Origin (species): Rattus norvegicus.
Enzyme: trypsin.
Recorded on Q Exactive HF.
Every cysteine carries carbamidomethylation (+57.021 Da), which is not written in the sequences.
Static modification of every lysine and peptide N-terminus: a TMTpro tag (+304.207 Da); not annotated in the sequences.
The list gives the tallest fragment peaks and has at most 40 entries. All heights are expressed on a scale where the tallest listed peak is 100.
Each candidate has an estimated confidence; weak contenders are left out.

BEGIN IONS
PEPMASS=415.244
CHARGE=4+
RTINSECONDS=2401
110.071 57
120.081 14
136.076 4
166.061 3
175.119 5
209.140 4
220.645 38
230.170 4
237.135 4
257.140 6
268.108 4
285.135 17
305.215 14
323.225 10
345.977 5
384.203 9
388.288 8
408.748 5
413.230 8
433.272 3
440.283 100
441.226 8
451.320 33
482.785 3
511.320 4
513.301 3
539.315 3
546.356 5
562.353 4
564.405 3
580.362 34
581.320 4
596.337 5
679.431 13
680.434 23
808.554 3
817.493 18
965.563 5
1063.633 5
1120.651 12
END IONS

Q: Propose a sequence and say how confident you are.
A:
1. YAGVFHVEK 0.99

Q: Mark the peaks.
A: 451.320 y1+ +K, 580.362 y2+ +E, 679.431 y3+ +V, 408.748 y4++ +H, 539.315 b2+ +YA, 596.337 b3+ +G, 562.353 y2-H2O+, 440.283 a1+, 511.320 a2+, 209.140 internal-HV-CO, 237.135 internal-HV, 257.140 internal-FH-CO, 285.135 internal-FH, 384.203 internal-VFH, 441.226 internal-GVFH, 110.071 imm. H, 120.081 imm. F, 136.076 imm. Y, 305.215 whole tag

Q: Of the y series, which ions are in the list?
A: y1, y2, y3 and y4.

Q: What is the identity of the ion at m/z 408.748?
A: m/z 408.748 is assigned as y4++, that is, the last 4 residues (HVEK), charge 2+.